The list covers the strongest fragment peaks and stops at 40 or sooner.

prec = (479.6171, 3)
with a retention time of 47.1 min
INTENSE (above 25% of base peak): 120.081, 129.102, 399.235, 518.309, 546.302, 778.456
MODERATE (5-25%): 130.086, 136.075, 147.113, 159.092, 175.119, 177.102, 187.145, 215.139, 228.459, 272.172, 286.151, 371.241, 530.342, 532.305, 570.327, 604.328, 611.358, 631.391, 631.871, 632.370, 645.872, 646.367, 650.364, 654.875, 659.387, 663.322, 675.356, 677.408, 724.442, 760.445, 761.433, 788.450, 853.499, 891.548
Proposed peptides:
1) REIFITFRVQK (0.99)
Formula: C67H109N19O16
Backbone bonds with an ion: 8 of 10
Taxon: Homo sapiens
Observed mass: 1435.829 Da
Labelled peaks: 147.113 = y1+, 530.342 = y4+, 677.408 = y5+, 778.456 = y6+, 891.548 = y7+, 286.151 = b2+, 399.235 = b3+, 546.302 = b4+, 659.387 = b5+, 532.305 = b8++, 645.872 = b10++, 129.102 = y1-H2O+, 130.086 = y1-NH3+, 761.433 = y6-NH3+, 631.871 = y10-H2O++, 371.241 = a3+, 518.309 = a4+, 631.391 = a5+, 187.145 = internal-IT-CO, 215.139 = internal-IT, 120.081 = immonium F, 632.370 = y10-H2O++ M+1

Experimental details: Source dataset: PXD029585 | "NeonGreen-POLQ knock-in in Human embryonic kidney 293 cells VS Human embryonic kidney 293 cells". Sample from Homo sapiens. Experimental condition: strain: HEK-293T; material: nuclear extract; extract: mNeonGreen-Trap immunoprecipitation. Enzyme: trypsin. Peptides were fragmented with HCD and the spectra were recorded on Orbitrap Exploris 480.